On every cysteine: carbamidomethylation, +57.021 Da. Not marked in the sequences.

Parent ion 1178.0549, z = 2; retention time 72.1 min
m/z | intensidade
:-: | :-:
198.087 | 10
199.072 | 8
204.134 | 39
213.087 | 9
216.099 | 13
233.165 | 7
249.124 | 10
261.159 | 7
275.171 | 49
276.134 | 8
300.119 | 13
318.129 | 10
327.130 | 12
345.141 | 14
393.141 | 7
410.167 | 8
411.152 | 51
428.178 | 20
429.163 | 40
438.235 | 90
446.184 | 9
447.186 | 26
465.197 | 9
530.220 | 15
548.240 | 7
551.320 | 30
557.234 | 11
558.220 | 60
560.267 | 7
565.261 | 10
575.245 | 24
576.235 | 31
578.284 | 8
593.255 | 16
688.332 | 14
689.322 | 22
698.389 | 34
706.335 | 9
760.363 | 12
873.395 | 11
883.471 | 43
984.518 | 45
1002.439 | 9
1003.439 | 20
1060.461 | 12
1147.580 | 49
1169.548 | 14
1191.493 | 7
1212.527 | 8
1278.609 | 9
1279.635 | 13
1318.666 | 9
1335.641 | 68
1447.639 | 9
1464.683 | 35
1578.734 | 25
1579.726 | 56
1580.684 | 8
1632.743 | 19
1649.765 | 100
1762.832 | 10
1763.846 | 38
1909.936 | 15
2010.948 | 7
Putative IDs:
- QSETFIANEGMYTGQFIYAGK, 0.99
Precursor error: +2.7 ppm | Explained intensity: 75% | Backbone bonds with an ion: 17 of 20 | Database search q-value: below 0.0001 | Organism: Sordaria macrospora | Observed mass: 2354.095 Da | Residues whose order the peaks leave open: Q1-S2, G14-Q15, G20-K21
What each peak is: y2 at 204.134 | y3 at 275.171 | y4 at 438.235 | y5 at 551.320 | y6 at 698.389 | y8 at 883.471 | y9 at 984.518 | y10 at 1147.580 | y11 at 1278.609 | y12 at 1335.641 | y13 at 1464.683 | y14 at 1578.734 | y15 at 1649.765 | y16 at 1762.832 | y17 at 1909.936 | y18 at 2010.948 | b2 at 216.099 | b3 at 345.141 | b4 at 446.184 | b5 at 593.255 | b6 at 706.335 | y13-NH3 at 1447.639 | y15-NH3 at 1632.743 | b2-H2O at 198.087 | b2-NH3 at 199.072 | b3-H2O at 327.130 | b4-H2O at 428.178 | b4-NH3 at 429.163 | b5-H2O at 575.245 | b5-NH3 at 576.235 | b6-H2O at 688.332 | b6-NH3 at 689.322 | b7-NH3 at 760.363 | b9-NH3 at 1003.439 | b10-NH3 at 1060.461 | b11-NH3 at 1191.493 | a5 at 565.261 | precursor-NH3 2+ at 1169.548 | internal FI-CO at 233.165 | internal TF at 249.124 | internal FI at 261.159 | internal QF at 276.134 | internal SET-H2O at 300.119 | internal SET at 318.129 | internal SETF at 465.197

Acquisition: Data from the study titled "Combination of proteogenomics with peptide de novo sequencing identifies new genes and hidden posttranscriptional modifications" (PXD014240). The biological source of the sample is Sordaria macrospora. Recorded for this sample: strain: R19027 (wild type); genotype: wild type; genome: PRJNA391581; material: mycelium; time: 7 days; medium: BMM liquid medium; method: trypsin digestion, pH 8. Cleaved with trypsin.